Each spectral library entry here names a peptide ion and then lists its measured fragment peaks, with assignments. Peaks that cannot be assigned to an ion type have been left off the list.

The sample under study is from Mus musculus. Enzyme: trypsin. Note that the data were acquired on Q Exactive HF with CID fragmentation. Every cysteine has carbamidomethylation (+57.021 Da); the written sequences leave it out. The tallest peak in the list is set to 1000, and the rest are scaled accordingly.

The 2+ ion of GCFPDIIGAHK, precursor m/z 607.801
#1 1214.597, 117 (parent)
#2 997.550, 345 (y9)
#3 980.541, 17 (y9-18 13C)
#4 979.535, 15 (y9-18)
#5 850.479, 1000 (y8)
#6 832.473, 51 (y8-18)
#7 753.426, 117 (y7)
#8 735.416, 20 (y7-18)
#9 638.400, 71 (y6)
#10 579.289, 11 (y10(2+))
#11 567.317, 16 (internal-PDIIGA)
#12 525.315, 84 (y5)
#13 416.734, 22 (y8-18(2+))
#14 412.230, 72 (y4)
#15 365.127, 36 (b3)
#16 360.154, 15 (internal-FPD)
#17 337.133, 15 (a3)
#18 326.171, 25 (internal-PDI)
#19 284.173, 26 (y2)
#20 218.059, 27 (b2)
ID confidence: almost certain

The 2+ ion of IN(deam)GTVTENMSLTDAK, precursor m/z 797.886
#1 1594.771, 1000 (parent)
#2 1481.696, 68 (y14)
#3 1448.683, 25 (b14)
#4 1262.602, 25 (b12)
#5 1109.516, 118 (y10)
#6 961.433, 17 (b9)
#7 879.424, 28 (y8)
#8 765.384, 34 (y7)
#9 634.339, 37 (y6)
#10 569.300, 16 (b6-18)
#11 486.255, 46 (b5)
#12 458.264, 17 (a5)
#13 434.223, 21 (y4)
#14 333.176, 22 (y3)
ID confidence: highly likely